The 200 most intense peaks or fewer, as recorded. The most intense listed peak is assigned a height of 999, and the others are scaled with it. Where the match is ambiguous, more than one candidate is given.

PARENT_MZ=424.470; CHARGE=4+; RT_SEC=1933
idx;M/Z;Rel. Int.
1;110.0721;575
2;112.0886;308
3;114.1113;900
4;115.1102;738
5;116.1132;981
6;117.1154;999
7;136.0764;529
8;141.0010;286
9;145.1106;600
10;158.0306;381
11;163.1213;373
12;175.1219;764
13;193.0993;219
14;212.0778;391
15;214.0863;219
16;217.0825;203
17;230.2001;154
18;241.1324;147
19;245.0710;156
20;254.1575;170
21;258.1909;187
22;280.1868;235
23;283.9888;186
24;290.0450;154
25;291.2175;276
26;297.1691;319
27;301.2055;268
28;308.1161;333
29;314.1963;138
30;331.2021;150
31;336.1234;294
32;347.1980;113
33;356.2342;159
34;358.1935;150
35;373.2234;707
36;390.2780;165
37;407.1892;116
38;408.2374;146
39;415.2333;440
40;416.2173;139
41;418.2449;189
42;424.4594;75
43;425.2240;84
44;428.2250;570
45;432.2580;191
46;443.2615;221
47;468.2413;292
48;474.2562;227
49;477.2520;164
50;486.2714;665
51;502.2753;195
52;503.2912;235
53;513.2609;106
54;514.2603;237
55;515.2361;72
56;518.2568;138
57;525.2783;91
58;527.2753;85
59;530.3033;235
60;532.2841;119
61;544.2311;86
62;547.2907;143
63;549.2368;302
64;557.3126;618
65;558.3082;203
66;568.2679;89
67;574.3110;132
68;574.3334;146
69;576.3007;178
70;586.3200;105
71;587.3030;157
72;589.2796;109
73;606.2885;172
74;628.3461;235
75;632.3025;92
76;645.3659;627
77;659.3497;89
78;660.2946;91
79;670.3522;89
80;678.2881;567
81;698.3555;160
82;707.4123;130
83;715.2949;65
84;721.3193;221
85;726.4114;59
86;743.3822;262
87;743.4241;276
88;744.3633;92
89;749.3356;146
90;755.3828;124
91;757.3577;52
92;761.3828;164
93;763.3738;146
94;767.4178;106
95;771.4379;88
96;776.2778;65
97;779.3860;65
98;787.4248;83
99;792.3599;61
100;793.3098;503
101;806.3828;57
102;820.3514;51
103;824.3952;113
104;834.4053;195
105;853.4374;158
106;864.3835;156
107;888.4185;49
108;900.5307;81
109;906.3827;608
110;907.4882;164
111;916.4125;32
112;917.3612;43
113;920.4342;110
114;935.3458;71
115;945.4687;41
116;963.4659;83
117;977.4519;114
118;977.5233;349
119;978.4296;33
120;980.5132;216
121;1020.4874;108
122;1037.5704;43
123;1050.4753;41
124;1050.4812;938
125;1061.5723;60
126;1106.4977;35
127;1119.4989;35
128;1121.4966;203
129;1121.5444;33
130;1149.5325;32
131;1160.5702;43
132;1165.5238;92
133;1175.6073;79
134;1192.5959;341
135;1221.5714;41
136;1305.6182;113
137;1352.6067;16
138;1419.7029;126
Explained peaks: 175.1219 y1 | 432.2580 y3 | 503.2912 y4 | 574.3334 y5 | 645.3659 y6 | 258.1909 b1 | 373.2234 b2 | 358.1935 b5 2+ | 468.2413 b7 2+ | 1050.4812 b8 | 1121.5444 b9 | 632.3025 b11 2+ | 314.1963 y2-NH3 | 415.2333 y3-NH3 | 486.2714 y4-NH3 | 557.3126 y5-NH3 | 628.3461 y6-NH3 | 743.3822 y7-NH3 | 963.4659 y9-NH3 | 1175.6073 y11-H2O | 1305.6182 y12-NH3 | 698.3555 b5-NH3 | 755.3828 b6-NH3 | 230.2001 a1 | 474.2562 a3 | 136.0764 immonium Y | 114.1113 reporter ion | 115.1102 reporter ion | 116.1132 reporter ion | 117.1154 reporter ion
Putative peptide: [iTRAQ4plex]-IDEGRGYDAAATRR
How sure: very high
Next best: nothing close
Theoretical neutral mass: 1693.8618 Da
Matched intensity: 39%
Bonds covered: 9 of 13

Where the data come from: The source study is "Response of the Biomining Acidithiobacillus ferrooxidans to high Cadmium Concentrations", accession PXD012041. The biological material was derived from Acidithiobacillus ferrooxidans ATCC 53993. Sample conditions: strain: ATCC 53993; material: cells; itraq mix: control (114), adapted to 100 mM CdSO4 (115), 60 min shock in 75 mM CdSO4 (116). The sample was digested using trypsin. The measurements were made on TripleTOF 5600.